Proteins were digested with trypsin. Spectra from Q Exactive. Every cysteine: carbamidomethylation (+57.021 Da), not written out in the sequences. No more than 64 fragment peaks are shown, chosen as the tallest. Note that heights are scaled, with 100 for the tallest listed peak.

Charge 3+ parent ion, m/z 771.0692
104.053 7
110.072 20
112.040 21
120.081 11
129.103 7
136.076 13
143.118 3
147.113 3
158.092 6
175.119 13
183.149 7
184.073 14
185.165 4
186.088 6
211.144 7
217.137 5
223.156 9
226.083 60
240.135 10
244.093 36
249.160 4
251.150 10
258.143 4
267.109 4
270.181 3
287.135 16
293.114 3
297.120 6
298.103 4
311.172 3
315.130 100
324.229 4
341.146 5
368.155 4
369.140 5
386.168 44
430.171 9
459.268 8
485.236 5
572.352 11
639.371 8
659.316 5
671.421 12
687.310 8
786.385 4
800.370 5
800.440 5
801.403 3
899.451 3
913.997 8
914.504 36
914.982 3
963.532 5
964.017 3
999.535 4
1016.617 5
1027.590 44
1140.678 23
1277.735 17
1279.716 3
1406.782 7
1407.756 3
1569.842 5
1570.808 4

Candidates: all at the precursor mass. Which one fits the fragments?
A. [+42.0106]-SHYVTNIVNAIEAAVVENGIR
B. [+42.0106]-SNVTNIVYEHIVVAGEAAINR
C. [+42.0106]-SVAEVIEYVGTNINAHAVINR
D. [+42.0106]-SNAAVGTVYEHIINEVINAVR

D ([+42.0106]-SNAAVGTVYEHIINEVINAVR).

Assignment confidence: 0.99
Ion assignments: 175.12 -> y1; 459.27 -> y4; 572.35 -> y5; 671.42 -> y6; 914.50 -> y8; 1027.59 -> y9; 1140.68 -> y10; 1277.74 -> y11; 639.37 -> y11++; 1406.78 -> y12; 1569.84 -> y13; 914.00 -> y16++; 963.53 -> y17++; 244.09 -> b2; 315.13 -> b3; 386.17 -> b4; 485.24 -> b5; 158.09 -> y1-NH3; 226.08 -> b2-H2O; 297.12 -> b3-H2O; 298.10 -> b3-NH3; 368.16 -> b4-H2O; 369.14 -> b4-NH3; 287.14 -> a3; 186.09 -> NA internal; 223.16 -> HI-CO internal; 240.14 -> VGT-H2O internal; 251.15 -> HI internal; 258.14 -> VGT internal; 267.11 -> EH internal; 293.11 -> YE internal; 430.17 -> YEH internal; 110.07 -> immonium H; 136.08 -> immonium Y